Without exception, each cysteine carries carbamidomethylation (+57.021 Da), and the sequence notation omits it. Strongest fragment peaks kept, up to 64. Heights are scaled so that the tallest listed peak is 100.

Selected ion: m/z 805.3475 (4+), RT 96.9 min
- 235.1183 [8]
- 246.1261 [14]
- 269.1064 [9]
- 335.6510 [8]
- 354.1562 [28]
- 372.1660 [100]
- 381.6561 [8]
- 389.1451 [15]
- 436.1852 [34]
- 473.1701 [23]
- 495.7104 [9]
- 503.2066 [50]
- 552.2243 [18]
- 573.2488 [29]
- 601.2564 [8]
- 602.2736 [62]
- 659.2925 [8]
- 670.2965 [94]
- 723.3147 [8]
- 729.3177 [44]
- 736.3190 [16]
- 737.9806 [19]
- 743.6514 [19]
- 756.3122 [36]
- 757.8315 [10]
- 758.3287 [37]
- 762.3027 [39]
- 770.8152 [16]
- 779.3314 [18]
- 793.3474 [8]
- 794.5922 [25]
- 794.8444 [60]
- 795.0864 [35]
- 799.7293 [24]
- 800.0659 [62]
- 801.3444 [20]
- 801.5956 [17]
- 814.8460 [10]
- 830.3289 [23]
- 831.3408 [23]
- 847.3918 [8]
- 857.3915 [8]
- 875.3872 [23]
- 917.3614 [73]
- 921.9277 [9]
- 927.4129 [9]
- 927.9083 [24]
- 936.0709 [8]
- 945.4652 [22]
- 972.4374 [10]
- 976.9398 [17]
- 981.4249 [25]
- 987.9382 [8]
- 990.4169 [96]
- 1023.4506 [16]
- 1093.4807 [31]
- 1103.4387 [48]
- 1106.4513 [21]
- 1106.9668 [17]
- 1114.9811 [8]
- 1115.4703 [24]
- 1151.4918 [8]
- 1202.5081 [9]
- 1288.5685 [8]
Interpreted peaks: 436.1852 -> y3 | 573.2488 -> y4 | 670.2965 -> y5 | 335.6510 -> y5++ | 830.3289 -> y6 | 917.3614 -> y7 | 1103.4387 -> y8 | 552.2243 -> y8++ | 779.3314 -> y12++ | 814.8460 -> y13++ | 1114.9811 -> y18++ | 743.6514 -> y18+++ | 372.1660 -> b3 | 503.2066 -> b4 | 602.2736 -> b5 | 762.3027 -> b6 | 381.6561 -> b6++ | 875.3872 -> b7 | 990.4169 -> b8 | 495.7104 -> b8++ | 1202.5081 -> b10 | 1151.4918 -> b19++ | 770.8152 -> y12-NH3++ | 1106.4513 -> y18-NH3++ | 354.1562 -> b3-H2O | 847.3918 -> a7 | 235.1183 -> int. PH | 269.1064 -> int. HM | 389.1451 -> int. CLD | 473.1701 -> int. PDME
Peptide call: AYHMVCLDPDMEKAPEGK[Carbamyl]WSCPHCEK (0.70); AYHMVCLDPDMEK[Carbamyl]APEGKWSCPHCEK (0.25)
The site of the modification is ambiguous.
Source protein: Chromodomain-helicase-DNA-binding protein 4 (CHD4, Q14839)
Residues: 391-416
Protein's organism: Homo sapiens

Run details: The sample was sourced from Homo sapiens. Experimental condition: strain: LoVo. The proteins underwent trypsin digestion. Fragmented by HCD.